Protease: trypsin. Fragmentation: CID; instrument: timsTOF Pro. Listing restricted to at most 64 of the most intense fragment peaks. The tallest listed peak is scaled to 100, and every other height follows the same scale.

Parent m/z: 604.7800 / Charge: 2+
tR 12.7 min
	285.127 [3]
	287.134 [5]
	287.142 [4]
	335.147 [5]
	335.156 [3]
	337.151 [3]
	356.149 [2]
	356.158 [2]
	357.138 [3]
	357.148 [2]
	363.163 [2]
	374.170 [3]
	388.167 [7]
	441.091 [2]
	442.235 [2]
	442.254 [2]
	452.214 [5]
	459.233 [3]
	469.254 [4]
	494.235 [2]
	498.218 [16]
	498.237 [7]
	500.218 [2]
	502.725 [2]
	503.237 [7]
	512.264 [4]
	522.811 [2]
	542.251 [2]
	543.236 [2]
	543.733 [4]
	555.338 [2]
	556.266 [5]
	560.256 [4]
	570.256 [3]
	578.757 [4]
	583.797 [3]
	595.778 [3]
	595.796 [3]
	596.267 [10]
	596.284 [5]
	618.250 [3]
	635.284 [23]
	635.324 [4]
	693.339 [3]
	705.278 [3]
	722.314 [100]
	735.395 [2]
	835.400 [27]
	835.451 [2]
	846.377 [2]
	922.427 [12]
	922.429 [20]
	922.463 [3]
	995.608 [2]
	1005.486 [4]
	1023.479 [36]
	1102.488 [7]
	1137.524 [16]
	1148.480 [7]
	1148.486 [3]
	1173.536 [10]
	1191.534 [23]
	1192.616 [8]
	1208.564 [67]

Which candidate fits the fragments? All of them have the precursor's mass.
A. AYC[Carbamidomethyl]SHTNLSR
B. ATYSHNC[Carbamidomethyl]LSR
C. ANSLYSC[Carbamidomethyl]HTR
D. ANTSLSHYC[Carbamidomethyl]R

D, which is ANTSLSHYC[Carbamidomethyl]R. Series b and y, matched ions: 1 for A, 2 for B, 2 for C and 10 for D.

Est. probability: 99%
Assignments: y(2) = 335.147, y(3) = 498.218, y(4) = 635.284, y(5) = 722.314, y(6) = 835.400, y(7) = 922.427, y(8) = 1023.479, y(9) = 1137.524, b(3) = 287.134, b(4) = 374.170, y(4)-NH3 = 618.250, y(5)-NH3 = 705.278, y(8)-H2O = 1005.486, y(8)-H2O^2 = 503.237, y(9)-H2O^2 = 560.256, b(4)-H2O = 356.158, b(4)-NH3 = 357.138, b(5)-H2O = 469.254, b(6)-H2O = 556.266, b(7)-H2O = 693.339, parent-H2O^2 = 595.778, parent-NH3^2 = 596.267, parent = 1208.564, internal SHY = 388.167